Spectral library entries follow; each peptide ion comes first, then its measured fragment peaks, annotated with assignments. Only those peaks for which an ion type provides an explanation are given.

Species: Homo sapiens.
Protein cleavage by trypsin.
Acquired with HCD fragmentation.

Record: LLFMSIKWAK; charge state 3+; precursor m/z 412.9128
> m/z 120.082 intensité 0.529 imm(F)
> m/z 129.103 intensité 0.210 y1-18
> m/z 130.087 intensité 0.088 y1-17
> m/z 147.114 intensité 0.136 y1
> m/z 199.182 intensité 0.674 a2
> m/z 218.151 intensité 0.053 y2
> m/z 227.176 intensité 0.131 b2
> m/z 233.166 intensité 0.427 int LF-28
> m/z 242.188 intensité 0.017 int IK
> m/z 251.123 intensité 0.609 int FM-28
> m/z 258.125 intensité 0.024 int WA
> m/z 261.161 intensité 0.223 int LF
> m/z 279.118 intensité 0.136 int FM
> m/z 315.183 intensité 0.015 int KW
> m/z 329.221 intensité 0.045 int SIK
> m/z 348.139 intensité 0.043 int FMS-18
> m/z 366.150 intensité 0.053 int FMS
> m/z 366.726 intensité 0.105 y6^2+
> m/z 386.222 intensité 0.021 y3-18
> m/z 404.232 intensité 0.248 y3
> m/z 432.246 intensité 0.231 y7^2+
> m/z 496.775 intensité 0.095 y8-18^2+
> m/z 505.781 intensité 0.500 y8^2+
> m/z 514.317 intensité 0.022 y4-18
> m/z 515.300 intensité 0.134 y4-17
> m/z 532.328 intensité 0.191 y4
> m/z 562.325 intensité 0.196 y9^2+
> m/z 645.411 intensité 0.109 y5
> m/z 714.435 intensité 0.052 y6-18
> m/z 732.444 intensité 1.000 y6
> m/z 845.475 intensité 0.038 y7-18
> m/z 863.485 intensité 0.531 y7
> m/z 1010.550 intensité 0.092 y8
Conf.: 99%

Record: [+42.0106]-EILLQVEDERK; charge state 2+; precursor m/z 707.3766
> m/z 101.070 intensité 0.085 imm(Q)
> m/z 102.054 intensité 0.113 imm(E)
> m/z 129.101 intensité 0.147 y1-18
> m/z 130.086 intensité 0.134 y1-17
> m/z 144.065 intensité 0.148 a1
> m/z 147.113 intensité 0.247 y1
> m/z 199.180 intensité 0.099 int IL-28
> m/z 227.177 intensité 0.068 int IL
> m/z 228.133 intensité 0.072 int QV
> m/z 242.149 intensité 0.075 int LQ
> m/z 257.150 intensité 0.754 a2
> m/z 267.133 intensité 0.235 b2-18
> m/z 285.144 intensité 1.000 b2
> m/z 380.219 intensité 0.172 b3-18
> m/z 398.228 intensité 0.403 b3
> m/z 432.255 intensité 0.080 y3
> m/z 508.774 intensité 0.215 y8^2+
> m/z 511.315 intensité 0.110 b4
> m/z 547.283 intensité 0.072 y4
> m/z 565.314 intensité 0.226 y9^2+
> m/z 676.328 intensité 0.254 y5
> m/z 698.375 intensité 0.140 precursor-18^2+
> m/z 698.876 intensité 0.142 precursor-18^2+ isotope
> m/z 775.394 intensité 0.497 y6
> m/z 886.431 intensité 0.158 y7-17
> m/z 903.452 intensité 0.792 y7
> m/z 1016.534 intensité 0.741 y8
> m/z 1112.598 intensité 0.099 y9-17
> m/z 1129.619 intensité 0.701 y9
Conf.: 90%

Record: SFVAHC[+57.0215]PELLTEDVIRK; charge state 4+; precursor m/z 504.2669
> m/z 143.118 intensité 0.068 int VA-28
> m/z 147.113 intensité 0.081 y1
> m/z 171.113 intensité 0.036 int VA
> m/z 187.144 intensité 0.144 int LT-28
> m/z 197.128 intensité 0.042 int LT-18
> m/z 199.106 intensité 0.035 int PE-28
> m/z 199.180 intensité 0.047 int LL-28
> m/z 200.139 intensité 0.032 y3-17^2+
> m/z 203.102 intensité 0.043 int TE-28
> m/z 207.113 intensité 1.000 a2
> m/z 209.103 intensité 0.059 int AH
> m/z 215.138 intensité 0.073 int LT
> m/z 219.149 intensité 0.065 int FV-28
> m/z 227.102 intensité 0.057 int PE
> m/z 227.175 intensité 0.034 int LL
> m/z 231.097 intensité 0.033 int TE
> m/z 235.107 intensité 0.160 b2
> m/z 247.144 intensité 0.030 int FV
> m/z 298.098 intensité 0.071 int HC[+57.0215]
> m/z 303.214 intensité 0.037 y2
> m/z 308.171 intensité 0.064 int VAH
> m/z 340.186 intensité 0.043 int PEL
> m/z 346.125 intensité 0.037 int TED
> m/z 369.134 intensité 0.074 int AHC[+57.0215]
> m/z 387.132 intensité 0.043 int C[+57.0215]PE
> m/z 416.297 intensité 0.089 y3
> m/z 468.203 intensité 0.084 int VAHC[+57.0215]
> m/z 515.367 intensité 0.116 y4
> m/z 630.393 intensité 0.195 y5
> m/z 741.421 intensité 0.030 y6-18
> m/z 759.436 intensité 0.180 y6
> m/z 860.482 intensité 0.297 y7
> m/z 973.571 intensité 0.070 y8
Conf.: 99%

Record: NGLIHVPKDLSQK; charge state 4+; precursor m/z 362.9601
> m/z 110.071 intensité 0.071 imm(H)
> m/z 129.102 intensité 0.143 y1-18
> m/z 147.112 intensité 0.068 y1
> m/z 201.123 intensité 0.058 int LS
> m/z 209.139 intensité 0.032 int HV-28
> m/z 237.134 intensité 0.092 int HV
> m/z 251.151 intensité 0.102 int IH
> m/z 257.160 intensité 0.021 a3
> m/z 258.144 intensité 0.074 y2-17
> m/z 344.194 intensité 0.117 y3-18
> m/z 350.220 intensité 0.029 int IHV
> m/z 351.201 intensité 0.091 y9^3+
> m/z 358.458 intensité 0.025 precursor-18^4+
> m/z 358.706 intensité 0.067 precursor-17^4+
> m/z 388.894 intensité 1.000 y10^3+
> m/z 408.233 intensité 0.315 y7^2+
> m/z 421.252 intensité 0.024 b8-18^2+
> m/z 426.591 intensité 0.095 y11^3+
> m/z 445.597 intensité 0.295 y12^3+
> m/z 457.770 intensité 0.123 y8^2+
> m/z 475.285 intensité 0.057 y4
> m/z 526.297 intensité 0.190 y9^2+
> m/z 582.839 intensité 0.127 y10^2+
> m/z 590.312 intensité 0.158 y5
> m/z 815.458 intensité 0.096 y7
Conf.: 99%